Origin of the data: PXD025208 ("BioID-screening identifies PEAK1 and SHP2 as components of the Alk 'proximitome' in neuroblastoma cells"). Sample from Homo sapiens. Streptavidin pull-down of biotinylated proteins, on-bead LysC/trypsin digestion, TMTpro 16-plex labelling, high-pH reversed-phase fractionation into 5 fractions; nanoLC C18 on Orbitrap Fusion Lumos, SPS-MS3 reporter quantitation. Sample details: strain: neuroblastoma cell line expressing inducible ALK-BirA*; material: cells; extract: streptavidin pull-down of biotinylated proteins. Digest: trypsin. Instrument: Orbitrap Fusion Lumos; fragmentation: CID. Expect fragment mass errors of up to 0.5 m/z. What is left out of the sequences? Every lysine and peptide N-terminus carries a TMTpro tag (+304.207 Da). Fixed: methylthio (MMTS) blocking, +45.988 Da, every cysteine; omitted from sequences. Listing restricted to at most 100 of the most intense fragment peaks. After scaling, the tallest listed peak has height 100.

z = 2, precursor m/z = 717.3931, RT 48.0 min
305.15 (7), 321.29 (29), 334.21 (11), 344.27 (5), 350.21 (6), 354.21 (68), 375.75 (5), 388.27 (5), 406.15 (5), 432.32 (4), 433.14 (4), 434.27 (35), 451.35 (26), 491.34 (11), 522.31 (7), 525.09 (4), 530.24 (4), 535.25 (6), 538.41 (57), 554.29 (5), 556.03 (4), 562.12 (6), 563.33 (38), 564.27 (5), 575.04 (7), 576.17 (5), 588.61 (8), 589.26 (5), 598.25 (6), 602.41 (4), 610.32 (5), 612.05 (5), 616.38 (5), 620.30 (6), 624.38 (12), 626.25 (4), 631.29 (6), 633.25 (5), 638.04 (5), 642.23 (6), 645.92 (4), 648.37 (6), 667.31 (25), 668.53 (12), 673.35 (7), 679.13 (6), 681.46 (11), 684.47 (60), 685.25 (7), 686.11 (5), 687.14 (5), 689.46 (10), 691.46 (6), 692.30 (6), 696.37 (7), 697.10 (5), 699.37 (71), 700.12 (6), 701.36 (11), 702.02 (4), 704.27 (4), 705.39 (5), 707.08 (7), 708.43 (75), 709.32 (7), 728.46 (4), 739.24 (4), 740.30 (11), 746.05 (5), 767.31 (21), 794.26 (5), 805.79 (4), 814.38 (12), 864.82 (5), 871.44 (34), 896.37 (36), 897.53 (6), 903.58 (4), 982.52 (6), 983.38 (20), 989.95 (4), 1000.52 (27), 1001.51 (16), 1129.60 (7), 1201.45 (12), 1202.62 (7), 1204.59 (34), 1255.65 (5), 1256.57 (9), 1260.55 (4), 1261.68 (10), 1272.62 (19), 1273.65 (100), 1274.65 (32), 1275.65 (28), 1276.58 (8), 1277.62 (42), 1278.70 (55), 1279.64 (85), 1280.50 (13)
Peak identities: 406.15: a1; 434.27: b1; 451.35: y1; 535.25: a2; 538.41: y2; 563.33: b2; 564.27: b2 13C; 602.41: b3-H2O; 620.30: b3; 667.31: y3; 708.43: p-H2O++; 767.31: b4; 814.38: y4; 871.44: y5; 896.37: b5; 897.53: b5 13C; 982.52: y6-H2O; 983.38: b6; 1000.52: y6; 1001.51: y6 13C
Plausible peptides:
* EEGFESK, near certain
Mods: only the fixed ones | Elemental formula: C51[13C]14H102N10[15N]4O21 | Precursor mass error: +1.5 ppm | Bonds covered: 6 of 6 | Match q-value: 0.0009 | Neutral mass: 1432.772 Da | Stretches of unproven order: none